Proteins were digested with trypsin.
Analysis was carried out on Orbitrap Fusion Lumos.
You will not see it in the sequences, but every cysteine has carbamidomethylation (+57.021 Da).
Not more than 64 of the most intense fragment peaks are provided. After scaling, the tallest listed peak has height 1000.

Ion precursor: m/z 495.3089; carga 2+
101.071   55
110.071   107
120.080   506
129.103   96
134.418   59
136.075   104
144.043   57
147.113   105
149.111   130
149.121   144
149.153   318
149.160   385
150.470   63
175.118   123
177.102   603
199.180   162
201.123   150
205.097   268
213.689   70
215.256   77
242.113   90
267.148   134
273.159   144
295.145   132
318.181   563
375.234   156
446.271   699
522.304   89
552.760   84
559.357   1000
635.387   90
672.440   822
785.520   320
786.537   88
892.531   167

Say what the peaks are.
y1 +R	175.12
y3 +SL	375.23
y4 +A	446.27
y5 +L	559.36
y6 +L	672.44
y7 +L	785.52
b2 +GF	205.10
b3 +L	318.18
a2	177.10
int SL	201.12
imm. F	120.08

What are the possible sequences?
GFLLLASLR, probability 99%

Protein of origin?
Thrombospondin-1 (THBS1, P07996), residues 87 to 95.